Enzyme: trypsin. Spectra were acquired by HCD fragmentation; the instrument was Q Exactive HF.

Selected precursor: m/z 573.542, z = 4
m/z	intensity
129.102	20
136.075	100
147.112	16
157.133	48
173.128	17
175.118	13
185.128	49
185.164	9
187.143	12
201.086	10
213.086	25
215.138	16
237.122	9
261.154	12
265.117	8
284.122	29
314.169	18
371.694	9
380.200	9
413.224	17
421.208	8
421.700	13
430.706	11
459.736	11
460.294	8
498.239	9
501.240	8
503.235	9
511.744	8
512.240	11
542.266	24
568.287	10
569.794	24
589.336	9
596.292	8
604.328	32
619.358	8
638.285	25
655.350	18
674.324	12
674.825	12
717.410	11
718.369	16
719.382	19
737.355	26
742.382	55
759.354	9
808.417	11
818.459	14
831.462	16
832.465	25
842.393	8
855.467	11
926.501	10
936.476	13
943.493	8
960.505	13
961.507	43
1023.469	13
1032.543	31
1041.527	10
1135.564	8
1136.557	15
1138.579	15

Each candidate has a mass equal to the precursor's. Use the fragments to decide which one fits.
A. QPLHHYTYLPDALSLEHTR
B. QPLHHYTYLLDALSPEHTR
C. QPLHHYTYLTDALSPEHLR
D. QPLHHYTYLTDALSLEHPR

A
Matched b and y ions stand at 12 for A, 6 for B, 4 for C and 4 for D.

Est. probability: 0.99
Fragment annotation:
imm. Y 136.075
y1 175.118
int. PDA 284.122
y6++ 371.694
y10+++ 380.200
y3 413.224
b7-NH3++ 430.706
b8-H2O++ 511.744
b8-NH3++ 512.240
y4 542.266
b9-H2O++ 568.287
y10++ 569.794
b5-NH3 596.292
y5 655.350
b11-H2O++ 674.324
b11-H2O++ iso1 674.825
y6 742.382
b6-NH3 759.354
y7 855.467
y8 926.501
b8-NH3 1023.469
y9 1041.527
b9-H2O 1135.564
b9-NH3 1136.557
y10 1138.579
Likely interfering peptide: SVHADAGVYTITLENK [z=3] - y1 147.112, y2 261.154, y5 604.328, b7 638.285, y6 717.410, b8 737.355, y7 818.459